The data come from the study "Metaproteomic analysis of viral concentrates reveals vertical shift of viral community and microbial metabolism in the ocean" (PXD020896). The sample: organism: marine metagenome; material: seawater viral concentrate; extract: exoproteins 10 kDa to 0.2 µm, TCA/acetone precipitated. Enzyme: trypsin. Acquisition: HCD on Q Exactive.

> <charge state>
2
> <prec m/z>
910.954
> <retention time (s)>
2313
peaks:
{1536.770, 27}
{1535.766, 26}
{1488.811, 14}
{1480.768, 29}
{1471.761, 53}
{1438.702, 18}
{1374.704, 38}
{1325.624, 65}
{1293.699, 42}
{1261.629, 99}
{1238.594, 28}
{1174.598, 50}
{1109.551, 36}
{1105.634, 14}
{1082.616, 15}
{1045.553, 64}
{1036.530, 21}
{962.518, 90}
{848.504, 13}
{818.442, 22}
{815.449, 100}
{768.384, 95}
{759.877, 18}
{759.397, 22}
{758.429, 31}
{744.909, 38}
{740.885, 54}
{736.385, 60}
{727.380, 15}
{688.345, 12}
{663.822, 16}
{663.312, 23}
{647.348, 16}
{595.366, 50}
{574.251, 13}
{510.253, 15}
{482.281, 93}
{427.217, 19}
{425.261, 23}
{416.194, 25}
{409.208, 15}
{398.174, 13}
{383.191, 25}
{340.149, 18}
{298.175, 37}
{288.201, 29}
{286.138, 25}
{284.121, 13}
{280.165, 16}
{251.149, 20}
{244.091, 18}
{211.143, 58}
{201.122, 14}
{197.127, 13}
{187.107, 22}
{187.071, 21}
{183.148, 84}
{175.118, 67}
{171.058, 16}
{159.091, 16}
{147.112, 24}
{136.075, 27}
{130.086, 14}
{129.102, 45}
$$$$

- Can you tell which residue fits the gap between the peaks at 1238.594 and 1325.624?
  Measured gap 87.030 versus residue mass 87.032: a match to serine (S).

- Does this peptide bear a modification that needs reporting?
  Yep: oxidation on M8.

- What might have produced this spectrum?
  ADVPLSEM(+15.99)FGYIGHLR
Chance of being right: 0.99
Close rivals: none

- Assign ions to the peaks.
  815.449  y_7
1261.629  y_11-CH4SO
768.384  y_13 2+
482.281  y_4
962.518  y_8
183.148  int PL-CO
175.118  y_1
1325.624  y_11
1045.553  y_9-CH4SO
736.385  y_13-CH4SO 2+
211.143  int PL
1471.761  y_13-CH4SO
595.366  y_5
1174.598  y_10-CH4SO
1374.704  y_12-CH4SO
298.175  int PLS
1109.551  y_9
758.429  y_6
288.201  y_2
1238.594  y_10
1536.770  y_13 13C
136.075  imm. Y
1535.766  y_13
383.191  b_4
286.138  b_3
663.312  y_11 2+
425.261  y_3
187.071  b_2
251.149  int HL
427.217  int PLSE
1438.702  y_12
759.877  y_13-NH3 2+
280.165  int PLS-H2O
201.122  int LS
574.251  int PLSEM(+15.99)
197.127  int VP